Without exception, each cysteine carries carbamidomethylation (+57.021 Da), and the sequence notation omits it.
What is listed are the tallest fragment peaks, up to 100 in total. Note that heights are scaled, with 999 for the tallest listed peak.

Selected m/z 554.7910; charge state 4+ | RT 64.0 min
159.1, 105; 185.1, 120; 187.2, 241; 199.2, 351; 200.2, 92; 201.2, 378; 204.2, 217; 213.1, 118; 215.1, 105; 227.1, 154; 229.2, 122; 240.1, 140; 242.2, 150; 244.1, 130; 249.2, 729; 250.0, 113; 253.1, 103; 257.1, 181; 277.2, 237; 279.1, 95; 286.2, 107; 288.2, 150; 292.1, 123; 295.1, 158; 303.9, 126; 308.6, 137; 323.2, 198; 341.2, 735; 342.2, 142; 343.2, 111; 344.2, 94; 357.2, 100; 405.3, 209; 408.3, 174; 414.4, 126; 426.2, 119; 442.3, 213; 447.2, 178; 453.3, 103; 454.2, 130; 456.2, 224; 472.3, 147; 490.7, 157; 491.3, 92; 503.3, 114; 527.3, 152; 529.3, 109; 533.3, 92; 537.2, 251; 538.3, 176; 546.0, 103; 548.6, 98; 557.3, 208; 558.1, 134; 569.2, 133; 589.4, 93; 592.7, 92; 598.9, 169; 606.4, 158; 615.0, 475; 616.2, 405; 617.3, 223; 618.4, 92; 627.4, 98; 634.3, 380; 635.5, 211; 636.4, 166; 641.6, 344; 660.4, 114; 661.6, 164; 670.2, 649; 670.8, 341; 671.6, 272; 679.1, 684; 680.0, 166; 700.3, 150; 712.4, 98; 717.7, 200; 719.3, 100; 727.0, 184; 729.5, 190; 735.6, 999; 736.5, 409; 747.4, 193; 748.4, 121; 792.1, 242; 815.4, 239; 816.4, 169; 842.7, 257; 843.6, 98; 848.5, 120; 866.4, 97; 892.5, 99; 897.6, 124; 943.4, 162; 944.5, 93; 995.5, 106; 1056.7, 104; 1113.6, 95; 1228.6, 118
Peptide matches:
1) LYQQTLLQDGLKDMLDHGK: 99%
Modified residues: none
Precursor mass error: +1.9 ppm
Intensity explained: 38%
Backbone bonds with an ion: 14 of 18
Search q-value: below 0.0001
Source protein: Kelch-like protein 40 (KLHL40, Q2TBA0)
Residues: 13-31
Measured neutral mass: 2215.135 Da
Peak identities: [(187.2, "y2-NH3+"), (204.2, "y2+"), (249.2, "a2+"), (277.2, "b2+"), (323.2, "y3-H2O+"), (341.2, "y3+"), (405.3, "b3+"), (456.2, "y4+"), (533.3, "b4+"), (557.3, "y10++"), (569.2, "y5+"), (615.0, "y11++"), (634.3, "b5+"), (679.1, "y12++"), (735.6, "y13++"), (747.4, "b6+"), (748.4, "b6+ iso1"), (792.1, "y14++"), (815.4, "y7+ or b14-H2O++"), (842.7, "y15++"), (943.4, "y8+"), (944.5, "y8+ iso1"), (1056.7, "y9+"), (1113.6, "y10+"), (1228.6, "y11+")]

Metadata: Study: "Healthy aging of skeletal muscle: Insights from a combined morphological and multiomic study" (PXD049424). This one is from Homo sapiens. Sample conditions: material: skeletal muscle biopsy; clinical group: healthy (no neuromuscular disorder); extract: whole tissue protein lysate, tryptic digest. The enzyme used for digestion was trypsin. The instrument was Orbitrap Fusion Lumos, and the fragmentation method was HCD. Fragment m/z values are accurate only to about 0.5.